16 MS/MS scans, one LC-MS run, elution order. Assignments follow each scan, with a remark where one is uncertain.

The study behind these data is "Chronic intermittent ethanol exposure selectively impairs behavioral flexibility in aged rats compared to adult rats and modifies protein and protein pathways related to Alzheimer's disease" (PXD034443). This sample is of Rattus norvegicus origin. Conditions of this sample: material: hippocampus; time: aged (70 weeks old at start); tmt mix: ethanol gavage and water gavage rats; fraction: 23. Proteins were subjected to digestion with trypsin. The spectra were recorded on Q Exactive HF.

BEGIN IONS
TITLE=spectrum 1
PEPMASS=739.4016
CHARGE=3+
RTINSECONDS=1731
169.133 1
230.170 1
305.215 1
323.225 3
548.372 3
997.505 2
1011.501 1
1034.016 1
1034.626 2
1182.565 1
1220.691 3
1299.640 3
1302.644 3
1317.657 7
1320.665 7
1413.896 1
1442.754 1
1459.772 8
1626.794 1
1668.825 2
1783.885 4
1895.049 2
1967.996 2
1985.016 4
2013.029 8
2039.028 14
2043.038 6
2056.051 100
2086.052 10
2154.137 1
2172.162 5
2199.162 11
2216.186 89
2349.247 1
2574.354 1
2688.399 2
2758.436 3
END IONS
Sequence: none found
Precursor neutral mass: 2215.183 Da

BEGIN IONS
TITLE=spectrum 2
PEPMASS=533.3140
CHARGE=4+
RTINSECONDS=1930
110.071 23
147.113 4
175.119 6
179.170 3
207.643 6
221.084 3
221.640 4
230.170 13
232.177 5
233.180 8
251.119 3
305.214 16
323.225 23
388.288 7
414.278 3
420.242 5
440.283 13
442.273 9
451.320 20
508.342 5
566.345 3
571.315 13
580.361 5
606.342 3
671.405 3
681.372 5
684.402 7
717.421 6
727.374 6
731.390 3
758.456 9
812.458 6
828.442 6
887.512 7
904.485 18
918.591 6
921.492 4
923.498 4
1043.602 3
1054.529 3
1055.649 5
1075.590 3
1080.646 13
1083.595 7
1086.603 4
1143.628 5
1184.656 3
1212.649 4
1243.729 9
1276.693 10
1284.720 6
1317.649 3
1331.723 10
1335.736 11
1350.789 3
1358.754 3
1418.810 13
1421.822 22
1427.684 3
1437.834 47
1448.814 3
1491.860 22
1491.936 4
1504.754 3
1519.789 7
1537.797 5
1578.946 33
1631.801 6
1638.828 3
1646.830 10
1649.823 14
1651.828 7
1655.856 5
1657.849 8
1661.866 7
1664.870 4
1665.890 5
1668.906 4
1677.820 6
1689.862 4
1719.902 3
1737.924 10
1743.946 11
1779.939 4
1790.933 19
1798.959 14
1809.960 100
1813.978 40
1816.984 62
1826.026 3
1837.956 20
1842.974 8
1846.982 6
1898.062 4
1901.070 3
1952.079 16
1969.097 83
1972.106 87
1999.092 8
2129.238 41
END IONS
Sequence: unassigned
Precursor neutral mass: 2129.227 Da

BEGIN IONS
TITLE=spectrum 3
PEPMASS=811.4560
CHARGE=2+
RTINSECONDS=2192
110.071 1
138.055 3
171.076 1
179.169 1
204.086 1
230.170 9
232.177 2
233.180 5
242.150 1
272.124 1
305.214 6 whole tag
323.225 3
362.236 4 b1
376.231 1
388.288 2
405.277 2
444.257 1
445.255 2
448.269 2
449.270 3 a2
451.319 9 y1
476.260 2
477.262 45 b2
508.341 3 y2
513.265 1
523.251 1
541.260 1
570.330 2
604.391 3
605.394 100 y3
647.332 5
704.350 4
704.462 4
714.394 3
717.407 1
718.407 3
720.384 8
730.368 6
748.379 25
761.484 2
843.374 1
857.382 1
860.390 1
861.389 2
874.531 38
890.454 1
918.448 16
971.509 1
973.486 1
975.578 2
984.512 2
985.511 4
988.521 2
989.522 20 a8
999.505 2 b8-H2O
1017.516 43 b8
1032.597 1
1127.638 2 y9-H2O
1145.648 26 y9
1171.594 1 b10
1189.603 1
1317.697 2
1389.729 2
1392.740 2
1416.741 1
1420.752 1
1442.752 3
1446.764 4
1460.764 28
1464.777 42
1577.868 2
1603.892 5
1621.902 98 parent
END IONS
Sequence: [TMTpro]-GDIGEPGSPGK[TMTpro]
Posterior probability: 0.50
Other candidates: nothing close
Precursor neutral mass: 1620.897 Da

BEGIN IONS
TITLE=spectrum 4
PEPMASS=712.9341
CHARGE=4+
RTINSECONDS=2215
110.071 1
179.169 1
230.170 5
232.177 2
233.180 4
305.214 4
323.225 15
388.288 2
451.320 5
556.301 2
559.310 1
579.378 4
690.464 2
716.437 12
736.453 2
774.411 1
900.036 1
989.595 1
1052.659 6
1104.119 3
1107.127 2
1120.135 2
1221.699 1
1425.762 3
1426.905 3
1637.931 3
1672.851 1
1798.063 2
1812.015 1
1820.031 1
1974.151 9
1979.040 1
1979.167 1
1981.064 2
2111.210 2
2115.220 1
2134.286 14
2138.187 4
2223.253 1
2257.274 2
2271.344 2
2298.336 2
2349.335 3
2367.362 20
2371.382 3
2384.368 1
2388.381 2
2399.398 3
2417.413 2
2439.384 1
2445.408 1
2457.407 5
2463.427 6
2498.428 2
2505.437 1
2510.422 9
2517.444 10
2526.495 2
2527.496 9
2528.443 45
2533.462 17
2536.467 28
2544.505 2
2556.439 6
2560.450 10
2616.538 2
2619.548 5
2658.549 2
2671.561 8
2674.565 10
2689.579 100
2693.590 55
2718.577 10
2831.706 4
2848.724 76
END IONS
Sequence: no reliable match
Precursor neutral mass: 2847.707 Da

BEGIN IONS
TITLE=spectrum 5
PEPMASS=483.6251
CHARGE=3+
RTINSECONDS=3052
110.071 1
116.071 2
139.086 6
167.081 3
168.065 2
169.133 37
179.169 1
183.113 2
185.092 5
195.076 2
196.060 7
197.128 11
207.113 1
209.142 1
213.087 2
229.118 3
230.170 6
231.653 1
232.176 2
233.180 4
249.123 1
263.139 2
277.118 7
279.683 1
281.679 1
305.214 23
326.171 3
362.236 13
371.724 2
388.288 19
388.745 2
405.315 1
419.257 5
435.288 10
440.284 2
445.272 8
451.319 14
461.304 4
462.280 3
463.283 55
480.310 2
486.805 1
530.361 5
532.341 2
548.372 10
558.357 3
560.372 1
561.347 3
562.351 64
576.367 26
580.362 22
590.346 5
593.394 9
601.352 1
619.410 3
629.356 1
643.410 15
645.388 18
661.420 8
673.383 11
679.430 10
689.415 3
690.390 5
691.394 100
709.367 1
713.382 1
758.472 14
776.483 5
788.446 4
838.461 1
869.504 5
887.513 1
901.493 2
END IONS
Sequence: unidentified
Precursor neutral mass: 1447.853 Da

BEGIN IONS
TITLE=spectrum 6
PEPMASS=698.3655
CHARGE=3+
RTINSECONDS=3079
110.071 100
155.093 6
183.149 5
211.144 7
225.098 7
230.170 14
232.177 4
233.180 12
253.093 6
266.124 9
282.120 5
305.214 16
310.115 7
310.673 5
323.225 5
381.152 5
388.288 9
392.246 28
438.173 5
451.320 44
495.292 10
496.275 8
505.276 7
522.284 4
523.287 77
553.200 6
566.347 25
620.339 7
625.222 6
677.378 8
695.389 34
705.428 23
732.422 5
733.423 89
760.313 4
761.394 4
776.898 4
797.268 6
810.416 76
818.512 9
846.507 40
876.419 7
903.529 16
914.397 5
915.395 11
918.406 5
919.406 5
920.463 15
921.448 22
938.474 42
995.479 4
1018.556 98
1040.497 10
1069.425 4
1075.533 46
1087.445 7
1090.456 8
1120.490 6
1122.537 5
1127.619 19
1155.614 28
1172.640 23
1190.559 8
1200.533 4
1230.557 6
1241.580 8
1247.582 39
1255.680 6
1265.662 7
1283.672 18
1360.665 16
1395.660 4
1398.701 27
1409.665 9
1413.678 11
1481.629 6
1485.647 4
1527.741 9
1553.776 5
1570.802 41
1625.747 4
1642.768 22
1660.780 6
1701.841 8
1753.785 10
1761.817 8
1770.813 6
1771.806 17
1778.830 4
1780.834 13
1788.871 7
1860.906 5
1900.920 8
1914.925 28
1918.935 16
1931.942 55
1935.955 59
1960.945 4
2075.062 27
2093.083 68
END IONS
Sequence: no confident match
Precursor neutral mass: 2092.075 Da

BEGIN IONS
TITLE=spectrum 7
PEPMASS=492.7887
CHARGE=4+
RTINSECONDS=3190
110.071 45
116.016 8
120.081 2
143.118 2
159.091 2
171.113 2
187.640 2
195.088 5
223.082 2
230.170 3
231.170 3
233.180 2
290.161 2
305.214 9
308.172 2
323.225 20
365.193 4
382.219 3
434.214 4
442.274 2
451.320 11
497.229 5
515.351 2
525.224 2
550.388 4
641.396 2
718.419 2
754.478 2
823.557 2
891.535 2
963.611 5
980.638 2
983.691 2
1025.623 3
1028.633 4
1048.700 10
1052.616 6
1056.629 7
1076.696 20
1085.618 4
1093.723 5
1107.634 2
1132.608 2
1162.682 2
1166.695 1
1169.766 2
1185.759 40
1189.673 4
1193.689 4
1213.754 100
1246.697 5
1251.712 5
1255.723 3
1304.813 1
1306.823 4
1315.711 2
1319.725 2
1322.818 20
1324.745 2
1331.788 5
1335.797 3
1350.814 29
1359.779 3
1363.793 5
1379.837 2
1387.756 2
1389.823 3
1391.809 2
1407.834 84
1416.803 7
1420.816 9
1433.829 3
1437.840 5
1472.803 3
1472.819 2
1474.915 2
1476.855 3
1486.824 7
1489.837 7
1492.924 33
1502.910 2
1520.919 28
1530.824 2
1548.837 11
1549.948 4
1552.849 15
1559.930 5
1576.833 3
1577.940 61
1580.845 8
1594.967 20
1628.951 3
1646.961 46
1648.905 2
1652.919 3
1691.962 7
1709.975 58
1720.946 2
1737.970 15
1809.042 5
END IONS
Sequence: none found
Precursor neutral mass: 1967.126 Da

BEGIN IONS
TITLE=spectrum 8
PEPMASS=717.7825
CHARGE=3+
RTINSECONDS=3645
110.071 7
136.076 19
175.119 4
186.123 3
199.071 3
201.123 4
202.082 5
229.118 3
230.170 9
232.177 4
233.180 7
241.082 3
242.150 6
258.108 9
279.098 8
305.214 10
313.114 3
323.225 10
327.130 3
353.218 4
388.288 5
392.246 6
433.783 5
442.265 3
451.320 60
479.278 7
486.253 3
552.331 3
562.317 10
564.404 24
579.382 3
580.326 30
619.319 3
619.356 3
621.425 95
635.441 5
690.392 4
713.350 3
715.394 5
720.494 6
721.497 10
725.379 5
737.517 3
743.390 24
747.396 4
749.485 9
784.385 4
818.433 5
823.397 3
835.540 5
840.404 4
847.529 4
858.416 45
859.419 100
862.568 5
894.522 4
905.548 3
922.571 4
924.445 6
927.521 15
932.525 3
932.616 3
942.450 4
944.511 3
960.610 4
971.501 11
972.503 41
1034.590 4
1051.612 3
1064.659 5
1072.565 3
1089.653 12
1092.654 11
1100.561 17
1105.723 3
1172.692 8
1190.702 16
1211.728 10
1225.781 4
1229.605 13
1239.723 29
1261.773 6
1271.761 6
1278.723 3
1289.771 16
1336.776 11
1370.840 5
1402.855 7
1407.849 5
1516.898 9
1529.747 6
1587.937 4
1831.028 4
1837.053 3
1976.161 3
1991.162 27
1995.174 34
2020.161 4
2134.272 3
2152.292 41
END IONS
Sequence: unidentified
Precursor neutral mass: 2150.326 Da
Seems to contain ions of: [TMTpro]-SSTYDLQESNVGLK[TMTpro] [z=3] - 451.320 y1 | 479.278 b2 | 564.404 y2 | 580.326 b3 | 621.425 y3 | 720.494 y4 | 743.390 b4 | 858.416 b5 | 971.501 b6

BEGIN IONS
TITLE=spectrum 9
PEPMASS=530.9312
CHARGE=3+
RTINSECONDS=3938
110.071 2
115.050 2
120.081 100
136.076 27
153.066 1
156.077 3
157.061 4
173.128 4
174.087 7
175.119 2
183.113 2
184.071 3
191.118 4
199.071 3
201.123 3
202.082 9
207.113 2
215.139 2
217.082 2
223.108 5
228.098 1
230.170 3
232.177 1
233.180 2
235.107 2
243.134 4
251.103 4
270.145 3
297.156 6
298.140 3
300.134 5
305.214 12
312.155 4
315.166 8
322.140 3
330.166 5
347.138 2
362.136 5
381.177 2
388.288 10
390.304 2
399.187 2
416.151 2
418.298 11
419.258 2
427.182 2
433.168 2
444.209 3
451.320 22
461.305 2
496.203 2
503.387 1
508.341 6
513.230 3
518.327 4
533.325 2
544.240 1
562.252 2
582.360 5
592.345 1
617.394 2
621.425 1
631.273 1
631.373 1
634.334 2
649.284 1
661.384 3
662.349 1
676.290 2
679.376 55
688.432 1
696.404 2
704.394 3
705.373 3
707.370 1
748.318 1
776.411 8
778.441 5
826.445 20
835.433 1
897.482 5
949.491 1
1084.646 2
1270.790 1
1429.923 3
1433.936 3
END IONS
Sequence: no reliable match
Precursor neutral mass: 1589.772 Da

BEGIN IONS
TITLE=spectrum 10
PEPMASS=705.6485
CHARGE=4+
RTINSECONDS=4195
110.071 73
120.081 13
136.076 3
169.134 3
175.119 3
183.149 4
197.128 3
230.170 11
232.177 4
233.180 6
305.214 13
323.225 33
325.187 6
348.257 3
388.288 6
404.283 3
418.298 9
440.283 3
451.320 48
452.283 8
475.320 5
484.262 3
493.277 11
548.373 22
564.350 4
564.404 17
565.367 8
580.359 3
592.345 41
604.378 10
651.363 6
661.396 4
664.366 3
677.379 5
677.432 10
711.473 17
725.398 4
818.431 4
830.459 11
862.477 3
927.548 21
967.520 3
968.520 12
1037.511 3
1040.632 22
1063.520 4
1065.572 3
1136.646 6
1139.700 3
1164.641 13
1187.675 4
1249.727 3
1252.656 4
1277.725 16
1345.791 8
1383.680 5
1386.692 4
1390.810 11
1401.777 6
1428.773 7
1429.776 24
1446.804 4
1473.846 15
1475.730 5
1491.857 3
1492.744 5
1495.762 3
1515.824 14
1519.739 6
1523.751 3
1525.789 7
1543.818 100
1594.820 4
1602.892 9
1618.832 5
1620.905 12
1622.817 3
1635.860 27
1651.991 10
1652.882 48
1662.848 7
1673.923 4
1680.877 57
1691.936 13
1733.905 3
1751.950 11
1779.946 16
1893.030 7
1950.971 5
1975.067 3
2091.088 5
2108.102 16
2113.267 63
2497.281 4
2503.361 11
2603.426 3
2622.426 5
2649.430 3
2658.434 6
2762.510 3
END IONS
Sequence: none found
Precursor neutral mass: 2818.565 Da

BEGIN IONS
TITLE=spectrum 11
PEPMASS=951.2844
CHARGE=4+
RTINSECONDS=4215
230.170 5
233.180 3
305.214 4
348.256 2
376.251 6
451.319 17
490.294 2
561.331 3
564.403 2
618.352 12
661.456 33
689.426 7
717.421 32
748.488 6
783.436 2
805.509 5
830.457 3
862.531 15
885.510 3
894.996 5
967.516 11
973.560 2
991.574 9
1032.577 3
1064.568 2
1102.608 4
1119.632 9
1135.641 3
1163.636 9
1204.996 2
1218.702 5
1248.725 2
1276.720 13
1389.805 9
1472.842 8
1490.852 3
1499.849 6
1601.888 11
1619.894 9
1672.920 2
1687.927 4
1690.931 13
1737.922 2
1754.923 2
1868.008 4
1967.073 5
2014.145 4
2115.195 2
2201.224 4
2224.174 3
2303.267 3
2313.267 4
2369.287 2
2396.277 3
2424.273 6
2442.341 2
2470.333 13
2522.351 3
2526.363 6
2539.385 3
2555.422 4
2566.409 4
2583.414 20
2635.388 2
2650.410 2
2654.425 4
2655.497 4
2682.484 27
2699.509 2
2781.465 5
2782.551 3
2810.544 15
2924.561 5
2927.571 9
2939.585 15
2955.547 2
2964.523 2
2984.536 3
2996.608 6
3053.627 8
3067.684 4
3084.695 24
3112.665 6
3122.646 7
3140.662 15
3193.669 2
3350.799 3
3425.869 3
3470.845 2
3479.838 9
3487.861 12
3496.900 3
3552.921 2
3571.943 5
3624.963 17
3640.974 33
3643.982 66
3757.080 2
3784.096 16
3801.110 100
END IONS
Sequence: unidentified
Precursor neutral mass: 3801.108 Da

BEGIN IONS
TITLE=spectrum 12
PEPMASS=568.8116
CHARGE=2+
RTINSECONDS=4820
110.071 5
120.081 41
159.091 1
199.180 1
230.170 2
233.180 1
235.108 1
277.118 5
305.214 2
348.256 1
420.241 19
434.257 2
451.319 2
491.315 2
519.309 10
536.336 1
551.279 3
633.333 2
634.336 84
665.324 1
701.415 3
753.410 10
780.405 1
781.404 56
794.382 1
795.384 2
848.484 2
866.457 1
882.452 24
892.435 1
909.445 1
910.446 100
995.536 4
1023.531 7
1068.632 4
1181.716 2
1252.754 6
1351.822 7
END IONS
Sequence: unassigned
Precursor neutral mass: 1135.609 Da

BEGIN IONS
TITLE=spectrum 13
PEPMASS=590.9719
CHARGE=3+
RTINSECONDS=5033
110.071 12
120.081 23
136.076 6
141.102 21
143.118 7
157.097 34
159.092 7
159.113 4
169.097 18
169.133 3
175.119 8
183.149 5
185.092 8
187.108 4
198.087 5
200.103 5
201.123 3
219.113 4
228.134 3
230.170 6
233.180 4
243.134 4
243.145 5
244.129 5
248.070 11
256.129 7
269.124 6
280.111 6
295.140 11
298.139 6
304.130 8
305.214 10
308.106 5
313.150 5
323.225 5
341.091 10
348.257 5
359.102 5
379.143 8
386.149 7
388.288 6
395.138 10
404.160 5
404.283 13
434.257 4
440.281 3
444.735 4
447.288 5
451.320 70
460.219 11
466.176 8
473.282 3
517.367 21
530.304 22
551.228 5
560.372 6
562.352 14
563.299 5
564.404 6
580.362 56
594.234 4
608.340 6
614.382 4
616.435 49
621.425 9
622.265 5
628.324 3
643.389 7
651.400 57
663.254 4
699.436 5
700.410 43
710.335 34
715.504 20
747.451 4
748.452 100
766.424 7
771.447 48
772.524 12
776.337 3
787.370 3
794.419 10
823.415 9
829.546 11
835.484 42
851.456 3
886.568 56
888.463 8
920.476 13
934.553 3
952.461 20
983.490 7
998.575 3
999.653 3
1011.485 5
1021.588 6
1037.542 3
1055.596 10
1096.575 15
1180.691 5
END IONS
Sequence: no peptide assigned
Precursor neutral mass: 1769.894 Da

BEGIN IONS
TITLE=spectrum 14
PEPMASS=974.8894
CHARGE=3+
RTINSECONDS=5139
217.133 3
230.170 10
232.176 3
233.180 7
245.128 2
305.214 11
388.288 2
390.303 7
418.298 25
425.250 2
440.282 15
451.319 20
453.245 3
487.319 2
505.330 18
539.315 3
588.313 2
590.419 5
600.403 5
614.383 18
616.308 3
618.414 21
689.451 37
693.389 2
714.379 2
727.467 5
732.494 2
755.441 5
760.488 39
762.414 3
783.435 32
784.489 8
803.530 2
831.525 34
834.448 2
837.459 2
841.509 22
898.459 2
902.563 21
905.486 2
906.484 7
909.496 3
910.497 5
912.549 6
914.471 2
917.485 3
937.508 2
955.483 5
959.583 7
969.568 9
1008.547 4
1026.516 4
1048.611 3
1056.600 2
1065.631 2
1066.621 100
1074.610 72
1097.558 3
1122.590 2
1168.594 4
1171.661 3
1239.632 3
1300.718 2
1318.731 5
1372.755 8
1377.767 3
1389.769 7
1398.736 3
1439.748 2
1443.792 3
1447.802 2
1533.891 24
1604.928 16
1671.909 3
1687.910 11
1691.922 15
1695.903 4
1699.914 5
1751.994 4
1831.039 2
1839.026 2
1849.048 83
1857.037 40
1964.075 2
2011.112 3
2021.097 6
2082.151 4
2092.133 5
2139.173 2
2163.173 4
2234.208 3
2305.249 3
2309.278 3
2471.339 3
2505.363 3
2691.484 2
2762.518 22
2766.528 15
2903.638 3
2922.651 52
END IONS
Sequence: no reliable match
Precursor neutral mass: 2921.646 Da

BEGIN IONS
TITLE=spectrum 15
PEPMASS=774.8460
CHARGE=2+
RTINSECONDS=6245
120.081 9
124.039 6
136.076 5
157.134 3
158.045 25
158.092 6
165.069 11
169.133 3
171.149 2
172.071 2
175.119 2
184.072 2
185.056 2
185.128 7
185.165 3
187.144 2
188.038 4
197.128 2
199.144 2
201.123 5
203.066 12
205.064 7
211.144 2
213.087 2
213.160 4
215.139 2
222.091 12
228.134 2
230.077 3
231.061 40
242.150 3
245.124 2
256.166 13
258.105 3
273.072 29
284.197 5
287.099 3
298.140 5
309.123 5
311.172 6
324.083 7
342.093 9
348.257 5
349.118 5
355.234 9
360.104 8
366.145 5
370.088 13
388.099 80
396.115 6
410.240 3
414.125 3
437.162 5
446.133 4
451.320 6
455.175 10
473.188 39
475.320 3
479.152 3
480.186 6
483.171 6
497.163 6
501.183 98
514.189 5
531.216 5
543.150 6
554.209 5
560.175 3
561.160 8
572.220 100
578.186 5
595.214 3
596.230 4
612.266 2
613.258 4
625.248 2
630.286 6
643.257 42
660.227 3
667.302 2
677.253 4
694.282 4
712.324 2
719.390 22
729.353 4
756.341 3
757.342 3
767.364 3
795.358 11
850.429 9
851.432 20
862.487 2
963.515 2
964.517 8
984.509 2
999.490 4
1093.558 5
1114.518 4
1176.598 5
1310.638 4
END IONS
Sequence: unassigned
Precursor neutral mass: 1547.677 Da

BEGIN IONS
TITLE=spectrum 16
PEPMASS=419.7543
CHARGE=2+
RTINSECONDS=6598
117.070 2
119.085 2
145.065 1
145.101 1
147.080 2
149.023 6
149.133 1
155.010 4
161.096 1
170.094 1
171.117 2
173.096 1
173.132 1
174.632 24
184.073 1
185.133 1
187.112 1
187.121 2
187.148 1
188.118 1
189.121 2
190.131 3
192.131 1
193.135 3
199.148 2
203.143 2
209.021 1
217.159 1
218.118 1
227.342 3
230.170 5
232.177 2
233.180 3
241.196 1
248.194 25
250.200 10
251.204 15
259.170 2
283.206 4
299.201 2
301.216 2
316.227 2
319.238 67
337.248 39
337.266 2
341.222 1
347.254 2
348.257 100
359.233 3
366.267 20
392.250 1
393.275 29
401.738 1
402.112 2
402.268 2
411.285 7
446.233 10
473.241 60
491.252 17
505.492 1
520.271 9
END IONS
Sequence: unassigned
Precursor neutral mass: 837.494 Da